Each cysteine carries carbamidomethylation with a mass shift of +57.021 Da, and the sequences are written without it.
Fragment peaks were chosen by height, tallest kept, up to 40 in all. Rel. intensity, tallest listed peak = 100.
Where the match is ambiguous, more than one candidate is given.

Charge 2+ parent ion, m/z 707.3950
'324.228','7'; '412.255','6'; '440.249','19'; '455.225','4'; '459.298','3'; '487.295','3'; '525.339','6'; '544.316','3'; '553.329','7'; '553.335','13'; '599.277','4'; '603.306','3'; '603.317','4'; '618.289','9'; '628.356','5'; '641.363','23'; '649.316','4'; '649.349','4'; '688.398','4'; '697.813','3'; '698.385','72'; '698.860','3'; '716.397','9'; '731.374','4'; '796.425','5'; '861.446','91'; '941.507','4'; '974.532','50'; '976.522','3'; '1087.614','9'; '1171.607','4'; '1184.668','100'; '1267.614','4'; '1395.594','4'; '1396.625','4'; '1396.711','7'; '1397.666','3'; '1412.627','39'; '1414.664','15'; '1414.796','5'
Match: TGAPIIYGPTAQPK
Certainty: 0.99
Precursor error: +6.4 ppm
Bond coverage: 7 of 13
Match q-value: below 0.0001
Labelled peaks: 324.228 int. PII, 412.255 a5, 440.249 b5, 487.295 int. PIIY, 525.339 a6, 544.316 int. PIIYG, 553.335 b6, 628.356 y12(2+), 641.363 y6, 698.385 y7, 716.397 b7, 861.446 y8, 974.532 y9, 1087.614 y10, 1184.668 y11

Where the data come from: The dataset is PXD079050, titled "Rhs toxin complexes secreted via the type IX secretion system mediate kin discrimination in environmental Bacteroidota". Sample: Chryseobacterium nematophagum. Recorded for this sample: material: culture supernatant (secreted proteins); time: overnight culture; extract: TCA precipitation. Enzyme: trypsin. For these measurements the instrument was timsTOF HT.